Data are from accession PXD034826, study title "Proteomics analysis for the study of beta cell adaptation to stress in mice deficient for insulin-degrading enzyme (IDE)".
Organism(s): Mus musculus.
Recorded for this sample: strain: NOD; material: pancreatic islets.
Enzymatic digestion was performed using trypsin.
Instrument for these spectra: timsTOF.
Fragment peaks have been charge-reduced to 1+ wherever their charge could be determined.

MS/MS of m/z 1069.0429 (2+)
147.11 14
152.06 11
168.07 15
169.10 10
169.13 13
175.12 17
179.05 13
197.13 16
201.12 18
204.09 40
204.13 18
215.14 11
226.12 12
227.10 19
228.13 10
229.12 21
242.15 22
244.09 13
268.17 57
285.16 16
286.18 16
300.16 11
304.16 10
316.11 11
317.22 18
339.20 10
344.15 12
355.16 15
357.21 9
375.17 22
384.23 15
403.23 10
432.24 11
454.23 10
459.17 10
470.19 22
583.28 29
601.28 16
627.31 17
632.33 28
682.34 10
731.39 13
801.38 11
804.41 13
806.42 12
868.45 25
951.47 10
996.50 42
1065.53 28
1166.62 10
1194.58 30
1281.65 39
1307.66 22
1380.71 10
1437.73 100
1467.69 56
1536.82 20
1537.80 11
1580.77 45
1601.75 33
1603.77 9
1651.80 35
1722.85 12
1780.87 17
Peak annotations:
147.11	y1
197.13	internal TL-H2O
201.12	internal EV-CO
204.13	y2
215.14	internal TL
229.12	internal EV
268.17	b3-H2O
286.18	b3
300.16	internal LAD
316.11	internal ADE
317.22	y3
339.20	b4-H2O
344.15	internal DEV
357.21	b4
432.24	y4
454.23	b5-H2O
583.28	b6-H2O
601.28	b6
632.33	y6
682.34	b7-H2O
731.39	y7
868.45	y8
996.50	y9
1166.62	y11
1281.65	y12
1380.71	y13
1437.73	y14
1536.82	y15
1780.87	y17
Peptide call: ATLADEVGVDVAQHVAEDLGK
Probability correct: 0.99
Lower-ranked matches: none
Elemental formula: C91H149N25O34
Precursor mass error: +0.6 ppm
Matched intensity: 49%
Neutral mass: 2136.071 Da
Specificity: one end was not made by the enzyme
Stretches of unproven order: A1-L3, D5-E6, V11-A12, A16-E17